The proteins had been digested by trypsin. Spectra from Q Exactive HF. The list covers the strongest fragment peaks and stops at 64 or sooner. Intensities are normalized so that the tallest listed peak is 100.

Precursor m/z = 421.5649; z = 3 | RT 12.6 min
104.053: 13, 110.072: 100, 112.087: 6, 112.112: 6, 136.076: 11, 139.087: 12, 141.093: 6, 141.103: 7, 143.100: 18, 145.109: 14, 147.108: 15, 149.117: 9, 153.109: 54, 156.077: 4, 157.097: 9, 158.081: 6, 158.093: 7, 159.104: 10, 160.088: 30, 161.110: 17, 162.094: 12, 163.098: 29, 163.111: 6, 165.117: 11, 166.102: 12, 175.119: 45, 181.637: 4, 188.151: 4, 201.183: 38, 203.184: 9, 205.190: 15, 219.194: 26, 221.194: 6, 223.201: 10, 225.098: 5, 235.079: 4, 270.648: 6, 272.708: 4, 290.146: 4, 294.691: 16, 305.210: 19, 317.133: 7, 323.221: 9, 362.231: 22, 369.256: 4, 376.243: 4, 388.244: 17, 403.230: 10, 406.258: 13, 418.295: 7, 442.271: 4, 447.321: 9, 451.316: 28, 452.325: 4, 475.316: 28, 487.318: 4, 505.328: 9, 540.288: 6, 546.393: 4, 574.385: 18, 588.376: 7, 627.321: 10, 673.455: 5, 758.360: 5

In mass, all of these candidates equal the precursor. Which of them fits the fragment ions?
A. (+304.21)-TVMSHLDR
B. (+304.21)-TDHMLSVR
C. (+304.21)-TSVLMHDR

It is A, (+304.21)-TVMSHLDR. Ion types: b and y; matched: 9 for A, 2 for B and 3 for C.

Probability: 99%
Peaks accounted for:
  104.053 M immonium
  110.072 H immonium
  112.087 R-NH3 immonium
  158.093 y1-NH3
  175.119 y1
  270.648 y4^2
  290.146 y2
  305.210 cleaved tag
  403.230 y3
  406.258 b1
  487.318 b2-H2O
  505.328 b2
  540.288 y4
  627.321 y5
  758.360 y6